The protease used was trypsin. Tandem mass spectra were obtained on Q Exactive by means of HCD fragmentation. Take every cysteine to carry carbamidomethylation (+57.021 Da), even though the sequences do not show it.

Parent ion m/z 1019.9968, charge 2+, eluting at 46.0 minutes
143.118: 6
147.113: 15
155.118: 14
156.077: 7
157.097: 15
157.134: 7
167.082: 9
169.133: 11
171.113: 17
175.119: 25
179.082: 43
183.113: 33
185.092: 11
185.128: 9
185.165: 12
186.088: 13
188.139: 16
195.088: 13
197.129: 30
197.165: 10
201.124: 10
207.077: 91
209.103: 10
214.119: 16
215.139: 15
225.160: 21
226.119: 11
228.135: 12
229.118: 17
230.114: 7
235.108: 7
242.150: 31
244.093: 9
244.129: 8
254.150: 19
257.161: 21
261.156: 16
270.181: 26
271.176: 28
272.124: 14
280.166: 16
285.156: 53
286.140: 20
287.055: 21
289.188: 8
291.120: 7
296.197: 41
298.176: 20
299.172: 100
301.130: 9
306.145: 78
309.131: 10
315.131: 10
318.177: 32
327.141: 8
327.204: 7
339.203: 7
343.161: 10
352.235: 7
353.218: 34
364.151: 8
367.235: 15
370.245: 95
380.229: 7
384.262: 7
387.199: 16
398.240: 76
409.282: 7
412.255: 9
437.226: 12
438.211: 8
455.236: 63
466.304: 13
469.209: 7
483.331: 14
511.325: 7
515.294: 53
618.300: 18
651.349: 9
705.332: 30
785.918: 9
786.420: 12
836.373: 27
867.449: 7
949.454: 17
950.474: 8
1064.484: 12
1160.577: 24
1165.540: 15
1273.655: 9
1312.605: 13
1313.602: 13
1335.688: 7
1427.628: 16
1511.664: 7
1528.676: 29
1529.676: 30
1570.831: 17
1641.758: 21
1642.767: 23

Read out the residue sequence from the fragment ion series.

Given a precursor m/z of 1019.9968 and a charge of 2+, the neutral mass equals 2037.979 Da.

y ladder as read from the C-terminus, with water plus a proton (19.018) as the base:
y1 147.113: +128.095 = K
y2 261.156: +114.043 = N
y3 318.177: +57.021 = G
y4 455.236: +137.059 = H
y5 618.300: +163.064 = Y
y6 705.332: +87.032 = S
y7 836.373: +131.041 = M
y8 949.454: +113.081 = L/I
y9 1064.484: +115.030 = D
y10 1165.540: +101.056 = T
y11 1312.605: +147.065 = F
y12 1427.628: +115.023 = D
y13 1528.676: +101.048 = T
y14 1641.758: +113.082 = L/I
Subtracting the last y ion from MH+: 397.23 = a gap that this step does not resolve

From a start of one proton (1.007), the b ions read from the N-terminal end:
b ion 242.150: +241.143 = a gap that could be L/I + Q
b ion 299.172: +57.022 = G
b ion 398.240: +99.068 = V
b ion 511.325: +113.085 = L/I

The steps fix <241.143>GVLTDFTDLMSYHGNK, where a mass stands for residues that they leave open. L stands for leucine or isoleucine, which have the same mass.

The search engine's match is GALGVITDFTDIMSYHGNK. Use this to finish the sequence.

GAL weighs 241.143, for the gap of 241.143.
The peptide's calculated mass is 2037.983 Da.

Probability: 0.99
Annotation: 147.11 is y1+ | 242.15 is b3+ | 244.13 is y2-NH3+ | 261.16 is y2+ | 270.18 is LGV internal | 271.18 is a4+ | 299.17 is b4+ | 309.13 is HGN internal | 318.18 is y3+ | 364.15 is TDF internal | 370.25 is a5+ | 380.23 is b5-H2O+ | 398.24 is b5+ | 437.23 is y4-H2O+ | 438.21 is y4-NH3+ | 455.24 is y4+ | 483.33 is a6+ | 511.33 is b6+ | 618.30 is y5+ | 705.33 is y6+ | 836.37 is y7+ | 949.45 is y8+ | 1064.48 is y9+ | 1165.54 is y10+ | 1312.61 is y11+ | 1313.60 is y11+ isotope | 1427.63 is y12+ | 1528.68 is y13+ | 1529.68 is y13+ isotope | 1641.76 is y14+ | 1642.77 is y14+ isotope